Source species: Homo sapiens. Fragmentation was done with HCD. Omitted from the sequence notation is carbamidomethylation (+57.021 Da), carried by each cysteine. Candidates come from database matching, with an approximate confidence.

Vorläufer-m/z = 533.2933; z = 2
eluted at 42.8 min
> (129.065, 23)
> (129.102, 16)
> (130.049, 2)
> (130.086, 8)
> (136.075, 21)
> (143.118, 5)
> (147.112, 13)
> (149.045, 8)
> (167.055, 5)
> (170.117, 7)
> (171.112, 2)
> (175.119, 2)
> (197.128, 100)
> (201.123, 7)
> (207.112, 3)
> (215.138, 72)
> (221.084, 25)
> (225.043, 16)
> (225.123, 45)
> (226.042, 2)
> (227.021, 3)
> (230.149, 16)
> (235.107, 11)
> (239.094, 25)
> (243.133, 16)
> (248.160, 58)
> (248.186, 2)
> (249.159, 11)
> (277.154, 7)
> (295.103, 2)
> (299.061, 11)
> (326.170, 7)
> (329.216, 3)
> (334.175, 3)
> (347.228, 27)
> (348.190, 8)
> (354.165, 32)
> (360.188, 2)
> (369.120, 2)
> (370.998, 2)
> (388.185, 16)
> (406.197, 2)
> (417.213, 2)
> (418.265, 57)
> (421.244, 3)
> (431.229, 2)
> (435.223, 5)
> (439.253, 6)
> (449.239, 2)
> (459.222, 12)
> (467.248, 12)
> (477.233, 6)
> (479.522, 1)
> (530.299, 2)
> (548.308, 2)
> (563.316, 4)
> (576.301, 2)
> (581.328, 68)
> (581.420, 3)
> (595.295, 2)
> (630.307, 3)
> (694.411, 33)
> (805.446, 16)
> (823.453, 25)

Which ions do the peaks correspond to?
147.112,y1+ +K
248.160,y2+ +T
347.228,y3+ +V
418.265,y4+ +A
581.328,y5+ +Y
694.411,y6+ +L
823.453,y7+ +E
243.133,b2+ +EI
129.102,y1-H2O+
130.086,y1-NH3+
230.149,y2-H2O+
329.216,y3-H2O+
201.123,y4-NH3++
563.316,y5-H2O+
805.446,y7-H2O+
225.123,b2-H2O+
354.165,b3-H2O+
467.248,b4-H2O+
630.307,b5-H2O+
215.138,a2+
143.118,internal AV-CO
171.112,internal AV
207.112,internal YA-CO
235.107,internal YA
249.159,internal LY-CO
277.154,internal LY
334.175,internal YAV
348.190,internal LYA
388.185,internal ELY-H2O
406.197,internal ELY
435.223,internal YAVT
477.233,internal ELYA
136.075,Imm-Y

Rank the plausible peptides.
EIELYAVTK [99%]